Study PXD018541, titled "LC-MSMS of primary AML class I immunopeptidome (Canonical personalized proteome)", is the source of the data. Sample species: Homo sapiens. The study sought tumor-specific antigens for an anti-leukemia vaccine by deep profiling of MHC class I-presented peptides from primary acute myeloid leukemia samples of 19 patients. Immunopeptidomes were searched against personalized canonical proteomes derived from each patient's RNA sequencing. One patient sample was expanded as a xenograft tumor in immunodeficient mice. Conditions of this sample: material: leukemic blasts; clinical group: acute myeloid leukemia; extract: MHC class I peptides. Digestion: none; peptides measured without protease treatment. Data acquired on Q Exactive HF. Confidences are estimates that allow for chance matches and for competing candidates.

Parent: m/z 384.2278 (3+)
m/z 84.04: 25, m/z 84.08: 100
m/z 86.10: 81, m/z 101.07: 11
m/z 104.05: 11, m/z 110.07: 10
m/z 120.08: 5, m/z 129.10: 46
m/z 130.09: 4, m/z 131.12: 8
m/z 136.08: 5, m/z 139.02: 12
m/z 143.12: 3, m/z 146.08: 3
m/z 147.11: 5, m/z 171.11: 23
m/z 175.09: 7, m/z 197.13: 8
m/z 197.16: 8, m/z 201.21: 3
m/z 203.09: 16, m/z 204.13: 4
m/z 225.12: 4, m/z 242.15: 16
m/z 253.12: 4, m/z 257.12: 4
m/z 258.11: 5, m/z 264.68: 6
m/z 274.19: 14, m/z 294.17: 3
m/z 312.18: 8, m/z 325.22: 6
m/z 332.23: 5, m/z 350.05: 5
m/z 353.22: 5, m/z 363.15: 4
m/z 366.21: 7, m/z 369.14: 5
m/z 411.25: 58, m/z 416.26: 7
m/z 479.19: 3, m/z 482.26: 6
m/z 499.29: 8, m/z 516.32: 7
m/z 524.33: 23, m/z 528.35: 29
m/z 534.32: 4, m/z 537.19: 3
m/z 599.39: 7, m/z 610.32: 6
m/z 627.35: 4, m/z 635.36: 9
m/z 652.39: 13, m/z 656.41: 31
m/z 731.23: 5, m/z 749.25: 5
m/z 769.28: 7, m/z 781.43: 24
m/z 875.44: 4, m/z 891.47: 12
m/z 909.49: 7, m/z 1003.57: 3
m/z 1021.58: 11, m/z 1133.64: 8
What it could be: {"KLQEQIHRV": "99%"}
Elemental formula: C50H87N17O14
Calculated monoisotopic mass: 1149.6618 Da
Matched intensity: 50%
Bond coverage: 6 of 8
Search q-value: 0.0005
Protein match: Zinc finger C3H1 domain-containing protein (ZFC3H1, O60293)
Peak assignments:
m/z 84.04: 25 imm(E-H2O), m/z 84.08: 100 imm(K-NH3)
m/z 86.10: 81 imm(L/I), m/z 101.07: 11 imm(Q)
m/z 104.05: 11 ?, m/z 110.07: 10 imm(H)
m/z 120.08: 5 ?, m/z 129.10: 46 ?
m/z 130.09: 4 ?, m/z 131.12: 8 ?
m/z 136.08: 5 ?, m/z 139.02: 12 ?
m/z 143.12: 3 ?, m/z 146.08: 3 ?
m/z 147.11: 5 ?, m/z 171.11: 23 ?
m/z 175.09: 7 ?, m/z 197.13: 8 ?
m/z 197.16: 8 ?, m/z 201.21: 3 ?
m/z 203.09: 16 ?, m/z 204.13: 4 ?
m/z 225.12: 4 ?, m/z 242.15: 16 ?
m/z 253.12: 4 ?, m/z 257.12: 4 ?
m/z 258.11: 5 ?, m/z 264.68: 6 ?
m/z 274.19: 14 y2, m/z 294.17: 3 ?
m/z 312.18: 8 ?, m/z 325.22: 6 ?
m/z 332.23: 5 ?, m/z 350.05: 5 ?
m/z 353.22: 5 b3-NH3, m/z 363.15: 4 ?
m/z 366.21: 7 ?, m/z 369.14: 5 ?
m/z 411.25: 58 y3, m/z 416.26: 7 ?
m/z 479.19: 3 ?, m/z 482.26: 6 b4-NH3
m/z 499.29: 8 b4, m/z 516.32: 7 ?
m/z 524.33: 23 y4, m/z 528.35: 29 ?
m/z 534.32: 4 ?, m/z 537.19: 3 ?
m/z 599.39: 7 ?, m/z 610.32: 6 b5-NH3
m/z 627.35: 4 b5, m/z 635.36: 9 y5-NH3
m/z 652.39: 13 y5, m/z 656.41: 31 ?
m/z 731.23: 5 ?, m/z 749.25: 5 ?
m/z 769.28: 7 ?, m/z 781.43: 24 y6
m/z 875.44: 4 ?, m/z 891.47: 12 ?
m/z 909.49: 7 y7, m/z 1003.57: 3 ?
m/z 1021.58: 11 ?, m/z 1133.64: 8 ?